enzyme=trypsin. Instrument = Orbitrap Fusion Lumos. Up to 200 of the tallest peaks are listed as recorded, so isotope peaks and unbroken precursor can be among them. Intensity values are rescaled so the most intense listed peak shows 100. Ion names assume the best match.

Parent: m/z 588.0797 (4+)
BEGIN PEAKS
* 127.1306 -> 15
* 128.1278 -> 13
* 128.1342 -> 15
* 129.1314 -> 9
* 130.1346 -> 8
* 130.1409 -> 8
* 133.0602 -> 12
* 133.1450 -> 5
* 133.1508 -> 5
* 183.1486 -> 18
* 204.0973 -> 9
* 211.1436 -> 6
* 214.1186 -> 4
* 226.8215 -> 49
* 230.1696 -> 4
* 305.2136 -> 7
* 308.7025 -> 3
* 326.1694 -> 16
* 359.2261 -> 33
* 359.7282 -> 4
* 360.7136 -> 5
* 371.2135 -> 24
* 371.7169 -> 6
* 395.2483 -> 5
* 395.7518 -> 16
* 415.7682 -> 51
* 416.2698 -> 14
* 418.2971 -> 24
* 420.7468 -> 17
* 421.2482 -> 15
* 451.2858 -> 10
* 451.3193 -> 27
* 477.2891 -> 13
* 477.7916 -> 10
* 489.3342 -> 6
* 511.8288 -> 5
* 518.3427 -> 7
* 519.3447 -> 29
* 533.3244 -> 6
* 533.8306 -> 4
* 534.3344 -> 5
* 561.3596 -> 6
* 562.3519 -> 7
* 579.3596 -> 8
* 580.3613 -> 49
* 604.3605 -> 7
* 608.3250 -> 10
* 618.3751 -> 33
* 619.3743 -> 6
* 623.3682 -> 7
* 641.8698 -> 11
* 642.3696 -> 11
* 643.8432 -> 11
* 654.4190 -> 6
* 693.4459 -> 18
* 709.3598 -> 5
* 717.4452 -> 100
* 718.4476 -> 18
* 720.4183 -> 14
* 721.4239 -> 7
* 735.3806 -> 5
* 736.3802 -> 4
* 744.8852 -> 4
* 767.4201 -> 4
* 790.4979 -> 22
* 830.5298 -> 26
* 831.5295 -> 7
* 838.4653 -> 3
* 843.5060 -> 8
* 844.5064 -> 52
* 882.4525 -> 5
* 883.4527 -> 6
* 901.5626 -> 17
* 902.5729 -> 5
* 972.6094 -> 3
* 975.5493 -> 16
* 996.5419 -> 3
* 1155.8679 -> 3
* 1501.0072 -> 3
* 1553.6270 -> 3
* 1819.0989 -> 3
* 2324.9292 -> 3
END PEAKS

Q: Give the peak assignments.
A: reporter ion at 127.1306, reporter ion at 128.1278, reporter ion at 128.1342, reporter ion at 129.1314, reporter ion at 130.1346, reporter ion at 130.1409, reporter ion at 133.1450, reporter ion at 133.1508, tag ion at 305.2136, y4(2+) at 360.7136, b4(2+) at 371.2135, b4(2+) isotope at 371.7169, b1 at 418.2971, b5(2+) at 420.7468, b5(2+) isotope at 421.2482, y1 at 451.3193, b6(2+) at 477.2891, b6(2+) isotope at 477.7916, b2 at 533.3244, b3 at 604.3605, y3 at 623.3682, b9(2+) at 641.8698, b9(2+) isotope at 642.3696, y4 at 720.4183, y4 isotope at 721.4239

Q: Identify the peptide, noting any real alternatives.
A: [TMTpro]-LDAHVLITDLSM[Oxidation]PGDK[TMTpro], probability 99%
Apparently also in the isolation window: [TMTpro]-ITPLDMPIEK[TMTpro] (3+, m/z 589.02): b2 at 519.3447, y2 at 580.3613, y3 at 693.4459, y4 at 790.4979, b5 at 844.5064, b6 at 975.5493